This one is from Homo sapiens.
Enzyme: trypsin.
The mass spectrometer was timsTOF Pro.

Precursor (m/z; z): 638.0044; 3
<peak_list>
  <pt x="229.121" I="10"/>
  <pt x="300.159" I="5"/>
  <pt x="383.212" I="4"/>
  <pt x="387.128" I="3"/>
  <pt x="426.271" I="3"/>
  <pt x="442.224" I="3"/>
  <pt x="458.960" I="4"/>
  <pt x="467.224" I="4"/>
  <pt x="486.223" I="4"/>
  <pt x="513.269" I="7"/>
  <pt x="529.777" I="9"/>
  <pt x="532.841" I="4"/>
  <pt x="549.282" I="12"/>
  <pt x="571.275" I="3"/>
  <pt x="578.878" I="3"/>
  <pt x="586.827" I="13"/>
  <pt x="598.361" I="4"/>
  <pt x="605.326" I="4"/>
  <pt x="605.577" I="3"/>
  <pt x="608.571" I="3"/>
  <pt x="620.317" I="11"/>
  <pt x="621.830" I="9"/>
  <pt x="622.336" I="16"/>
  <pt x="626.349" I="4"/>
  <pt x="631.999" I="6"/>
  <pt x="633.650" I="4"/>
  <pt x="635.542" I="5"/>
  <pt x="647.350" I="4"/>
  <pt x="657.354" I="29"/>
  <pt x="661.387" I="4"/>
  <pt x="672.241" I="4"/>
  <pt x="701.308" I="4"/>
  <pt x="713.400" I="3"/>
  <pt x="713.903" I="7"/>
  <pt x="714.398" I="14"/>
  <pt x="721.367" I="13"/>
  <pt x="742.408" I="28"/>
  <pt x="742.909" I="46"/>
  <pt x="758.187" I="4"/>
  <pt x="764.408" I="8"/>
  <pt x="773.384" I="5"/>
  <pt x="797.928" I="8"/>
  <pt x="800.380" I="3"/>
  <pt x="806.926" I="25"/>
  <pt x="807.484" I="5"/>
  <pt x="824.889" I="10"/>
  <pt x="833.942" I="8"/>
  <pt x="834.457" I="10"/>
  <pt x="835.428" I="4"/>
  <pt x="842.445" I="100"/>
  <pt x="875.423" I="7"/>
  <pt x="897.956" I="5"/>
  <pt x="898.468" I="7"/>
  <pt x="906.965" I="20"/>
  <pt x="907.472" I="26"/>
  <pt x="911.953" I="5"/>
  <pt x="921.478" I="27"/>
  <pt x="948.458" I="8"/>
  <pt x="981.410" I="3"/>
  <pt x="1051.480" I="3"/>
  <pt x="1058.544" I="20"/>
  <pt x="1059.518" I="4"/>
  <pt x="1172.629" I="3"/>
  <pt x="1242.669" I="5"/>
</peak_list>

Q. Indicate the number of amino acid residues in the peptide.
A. Peptide length = 18 residues.

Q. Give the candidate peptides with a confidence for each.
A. VEAEGLAALHSLTAC[+71.0371]LSR
ID confidence: almost certain, 99%

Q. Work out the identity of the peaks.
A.
- 229.121: b2
- 300.159: b3
- 486.223: b5
- 529.777: y9++
- 549.282: y4
- 620.317: y5
- 621.830: y11++
- 631.999: precursor-H2O+++
- 657.354: y12++
- 713.903: y13++
- 721.367: y6
- 742.408: y14++
- 742.909: y14++ isotope
- 797.928: y15-H2O++
- 806.926: y15++
- 833.942: y16-NH3++
- 834.457: y7
- 842.445: y16++
- 897.956: y17-H2O++
- 898.468: y17-NH3++
- 906.965: y17++
- 907.472: y17++ isotope
- 921.478: y8
- 1058.544: y9
- 1242.669: y11

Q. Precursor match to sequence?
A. With a calculated m/z of 638.0034, the error comes to +1.6 ppm.

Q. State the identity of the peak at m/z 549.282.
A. The ion observed at m/z 549.282 is y4. It represents the last 4 residues (CLSR), charge 1+.

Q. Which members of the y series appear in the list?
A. y4, y5, y6, y7, y8, y9, y11, y12, y13, y14, y15, y16 and y17.

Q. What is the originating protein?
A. MMS19 nucleotide excision repair protein homolog (MMS19, Q96T76), residues 317 to 334.